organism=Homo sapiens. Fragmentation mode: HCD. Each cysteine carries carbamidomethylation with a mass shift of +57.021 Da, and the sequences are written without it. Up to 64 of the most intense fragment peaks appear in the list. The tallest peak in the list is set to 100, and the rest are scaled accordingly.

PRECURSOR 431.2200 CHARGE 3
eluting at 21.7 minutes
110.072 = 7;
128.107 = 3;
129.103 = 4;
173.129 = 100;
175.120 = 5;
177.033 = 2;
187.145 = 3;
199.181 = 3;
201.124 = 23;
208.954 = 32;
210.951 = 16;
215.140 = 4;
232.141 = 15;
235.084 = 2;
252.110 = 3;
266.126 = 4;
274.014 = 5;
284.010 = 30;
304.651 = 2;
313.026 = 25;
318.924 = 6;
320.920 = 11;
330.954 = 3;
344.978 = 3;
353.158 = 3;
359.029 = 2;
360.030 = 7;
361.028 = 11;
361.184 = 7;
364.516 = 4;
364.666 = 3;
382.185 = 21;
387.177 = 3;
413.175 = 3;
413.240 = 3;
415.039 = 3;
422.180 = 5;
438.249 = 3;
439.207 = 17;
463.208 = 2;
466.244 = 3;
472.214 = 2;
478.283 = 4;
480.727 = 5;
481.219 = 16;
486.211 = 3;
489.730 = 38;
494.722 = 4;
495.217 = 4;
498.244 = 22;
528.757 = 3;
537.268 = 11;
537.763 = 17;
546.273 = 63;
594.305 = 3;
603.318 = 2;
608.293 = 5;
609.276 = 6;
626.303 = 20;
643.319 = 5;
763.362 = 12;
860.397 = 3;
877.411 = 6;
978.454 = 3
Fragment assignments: 175.12 -> y1, 232.14 -> y2, 361.18 -> y3, 498.24 -> y4, 626.30 -> y5, 763.36 -> y6, 382.19 -> y6++, 877.41 -> y7, 439.21 -> y7++, 978.45 -> y8, 489.73 -> y8++, 546.27 -> y9++, 364.52 -> y9+++, 201.12 -> b2, 466.24 -> b8++, 481.22 -> y4-NH3, 608.29 -> y5-H2O, 609.28 -> y5-NH3, 304.65 -> y5-H2O++, 480.73 -> y8-H2O++, 537.27 -> y9-H2O++, 537.76 -> y9-NH3++, 594.31 -> y10-NH3++, 173.13 -> a2, 187.15 -> internal-LT-CO, 215.14 -> internal-LT, 252.11 -> internal-NH, 266.13 -> internal-HQ, 353.16 -> internal-TNH, 110.07 -> imm(H)
Suggested sequence: SLLTNHQHEGR (90%)
Calculated mass: 1290.6429 Da; Mass error: -3.7 ppm; Explained intensity: 67%; Bond coverage: 9 of 10; Organism: Homo sapiens; Neutral mass: 1290.638 Da; Order taken from the database: S1-L2